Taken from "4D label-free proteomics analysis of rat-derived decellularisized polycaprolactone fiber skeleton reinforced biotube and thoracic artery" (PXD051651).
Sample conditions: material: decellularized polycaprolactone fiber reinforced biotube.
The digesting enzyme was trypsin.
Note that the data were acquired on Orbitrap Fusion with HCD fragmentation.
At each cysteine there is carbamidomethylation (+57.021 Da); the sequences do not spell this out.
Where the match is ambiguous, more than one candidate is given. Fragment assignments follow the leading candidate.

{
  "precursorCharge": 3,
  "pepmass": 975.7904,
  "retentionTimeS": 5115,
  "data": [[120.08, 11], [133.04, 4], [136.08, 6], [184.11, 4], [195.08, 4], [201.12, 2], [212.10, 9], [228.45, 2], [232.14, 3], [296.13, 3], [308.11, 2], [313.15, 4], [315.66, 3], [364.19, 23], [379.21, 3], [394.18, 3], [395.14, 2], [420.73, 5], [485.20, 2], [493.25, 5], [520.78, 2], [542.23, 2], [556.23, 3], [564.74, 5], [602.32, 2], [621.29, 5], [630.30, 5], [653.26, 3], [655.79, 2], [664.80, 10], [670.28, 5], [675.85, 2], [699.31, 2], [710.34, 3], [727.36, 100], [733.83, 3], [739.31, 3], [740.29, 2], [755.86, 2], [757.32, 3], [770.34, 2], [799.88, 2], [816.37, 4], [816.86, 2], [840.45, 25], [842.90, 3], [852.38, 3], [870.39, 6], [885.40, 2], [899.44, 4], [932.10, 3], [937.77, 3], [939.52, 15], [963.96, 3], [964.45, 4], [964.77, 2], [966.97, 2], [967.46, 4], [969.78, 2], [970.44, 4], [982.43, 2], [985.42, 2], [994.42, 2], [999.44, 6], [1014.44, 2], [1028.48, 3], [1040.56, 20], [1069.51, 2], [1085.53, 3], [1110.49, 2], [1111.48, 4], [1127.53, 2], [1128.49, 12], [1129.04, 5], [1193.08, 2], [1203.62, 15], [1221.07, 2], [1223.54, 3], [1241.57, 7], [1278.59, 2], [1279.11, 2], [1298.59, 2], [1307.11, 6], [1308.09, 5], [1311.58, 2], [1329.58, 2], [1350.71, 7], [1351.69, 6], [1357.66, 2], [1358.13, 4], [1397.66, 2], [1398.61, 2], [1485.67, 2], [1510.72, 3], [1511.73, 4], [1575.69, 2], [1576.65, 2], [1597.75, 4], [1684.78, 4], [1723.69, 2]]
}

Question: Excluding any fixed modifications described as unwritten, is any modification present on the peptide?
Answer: Modifications to report: none.

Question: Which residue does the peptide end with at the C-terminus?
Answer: Arginine, symbol R.

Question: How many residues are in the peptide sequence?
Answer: It has 26 residues.

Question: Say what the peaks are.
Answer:
- y(2) +GR, 232.14
- y(3) +F, 379.21
- y(4) +N, 493.25
- y(5) +H, 630.30
- y(5)^2+, 315.66
- y(6) +P, 727.36
- y(6)^2+, 364.19
- y(7) +I, 840.45
- y(7)^2+, 420.73
- y(8) +V, 939.52
- y(9) +T, 1040.56
- y(9)^2+, 520.78
- y(10) +Y, 1203.62
- y(10)^2+, 602.32
- y(11) +F, 1350.71
- y(11)^2+, 675.85
- y(12) +C, 1510.72
- y(12)^2+, 755.86
- y(13) +S, 1597.75
- y(14) +S, 1684.78
- y(14)^2+, 842.90
- y(15)^2+ +L, 899.44
- y(16)^2+ +E, 963.96
- y(17)^2+ +E, 1028.48
- y(21)^2+, 1221.07
- y(22)^2+ +D, 1278.59
- y(23)^2+ +G, 1307.11
- y(25)^3+ +PT, 937.77
- b(2) +NP, 212.10
- b(3) +T, 313.15
- b(5) +GD, 485.20
- b(6) +G, 542.23
- b(7) +Q, 670.28
- b(8) +S, 757.32
- b(9) +L, 870.39
- b(10) +E, 999.44
- b(11) +E, 1128.49
- b(12) +L, 1241.57
- b(15) +SSC, 1575.69
- y(6)-NH3, 710.34
- y(23)-NH3^2+, 1298.59
- y(25)-NH3^2+, 1397.66
- b(2)-NH3, 195.08
- b(3)-NH3, 296.13
- b(7)-NH3, 653.26
- b(8)-H2O, 739.31
- b(8)-NH3, 740.29
- b(9)-H2O, 852.38
- b(10)-NH3, 982.43
- b(11)-H2O, 1110.49
- b(12)-H2O, 1223.54
- b(13)-NH3, 1311.58
- b(14)-NH3, 1398.61
- a(2), 184.11
- p-H2O^3+, 969.78
- SL internal, 201.12
- CF internal, 308.11
- SCF internal, 395.14
- PTGDGQ internal, 556.23
- imm(F), 120.08
- imm(C(cam)), 133.04
- imm(Y), 136.08
- y(16)^2+ isotope, 964.45

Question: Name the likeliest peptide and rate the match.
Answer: NPTGDGQSLEELSSCFYTVIPHNFGR (prob. 95%)